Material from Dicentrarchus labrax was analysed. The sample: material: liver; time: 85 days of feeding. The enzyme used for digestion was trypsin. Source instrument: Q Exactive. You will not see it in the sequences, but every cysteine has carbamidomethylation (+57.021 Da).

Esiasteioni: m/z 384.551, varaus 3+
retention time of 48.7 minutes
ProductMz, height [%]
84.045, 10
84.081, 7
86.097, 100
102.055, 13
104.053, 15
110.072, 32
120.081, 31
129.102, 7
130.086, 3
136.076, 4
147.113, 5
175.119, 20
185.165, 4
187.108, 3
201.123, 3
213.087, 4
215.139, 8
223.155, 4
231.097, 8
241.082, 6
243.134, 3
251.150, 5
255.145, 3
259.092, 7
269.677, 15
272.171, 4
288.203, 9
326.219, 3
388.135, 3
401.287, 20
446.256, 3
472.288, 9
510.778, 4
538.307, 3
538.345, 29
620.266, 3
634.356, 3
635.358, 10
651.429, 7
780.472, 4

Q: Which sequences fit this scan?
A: IEEEIHIIR, probability 0.99

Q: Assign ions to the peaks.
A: 84.045 is imm. E-18, 86.097 is imm. L/I, 102.055 is imm. E, 110.072 is imm. H, 175.119 is y1, 215.139 is a2, 223.155 is int IH-28, 231.097 is int EE-28, 241.082 is int EE-18, 243.134 is b2, 251.150 is int IH, 259.092 is int EE, 269.677 is y4^2+, 288.203 is y2, 326.219 is y5^2+, 388.135 is int EEE, 401.287 is y3, 446.256 is y7-18^2+, 510.778 is y8-18^2+, 538.345 is y4, 651.429 is y5, 780.472 is y6

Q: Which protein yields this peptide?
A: Plectin (A0A8C4ESC3), residues 1642 to 1650; it is shared, with other genes numbering 8.